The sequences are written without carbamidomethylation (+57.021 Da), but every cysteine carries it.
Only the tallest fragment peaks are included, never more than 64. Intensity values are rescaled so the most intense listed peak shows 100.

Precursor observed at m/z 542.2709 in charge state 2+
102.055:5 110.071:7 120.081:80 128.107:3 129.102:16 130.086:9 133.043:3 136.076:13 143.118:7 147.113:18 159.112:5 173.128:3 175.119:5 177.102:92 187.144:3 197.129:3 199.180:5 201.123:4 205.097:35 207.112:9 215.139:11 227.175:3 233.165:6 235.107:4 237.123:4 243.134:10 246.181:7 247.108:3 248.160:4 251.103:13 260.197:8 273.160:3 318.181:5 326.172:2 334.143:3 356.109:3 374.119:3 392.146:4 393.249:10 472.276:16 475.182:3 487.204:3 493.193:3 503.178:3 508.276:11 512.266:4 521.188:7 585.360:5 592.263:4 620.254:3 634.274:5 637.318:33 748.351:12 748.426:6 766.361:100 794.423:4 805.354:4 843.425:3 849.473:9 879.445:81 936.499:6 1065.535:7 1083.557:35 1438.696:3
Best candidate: GFIEEDFVK
Assignment confidence: 99%
Lower-ranked matches: n/a
Chemical formula: C51H74N10O16 | Intensity explained: 70% | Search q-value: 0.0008 | Neutral mass: 1082.527 Da | Order not shown by the fragments: G1-F2
Annotated peaks: 102.06 imm(E) | 120.08 imm(F) | 129.10 y1-H2O | 130.09 y1-NH3 | 147.11 y1 | 177.10 a2 | 205.10 b2 | 215.14 IE-CO internal | 243.13 IE internal | 246.18 y2 | 318.18 b3 | 356.11 EED-H2O internal | 374.12 EED internal | 392.15 EDF internal | 393.25 y3 | 487.20 IEED internal | 508.28 y4 | 521.19 EEDF internal | 637.32 y5 | 748.35 y6-H2O | 766.36 y6 | 879.45 y7

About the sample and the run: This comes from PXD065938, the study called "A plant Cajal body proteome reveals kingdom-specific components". Taxonomy: Nicotiana benthamiana. Recorded for this sample: material: leaf nuclear fractions and isolated Cajal bodies; extract: fluorescence-activated sorted nuclei and particles, crosslink reversed; method: label-free, Orbitrap Exploris 480, top20 HCD; pooled peak list. Proteins were proteolysed with trypsin. Charge deconvolution was applied to those fragments whose charge was readable.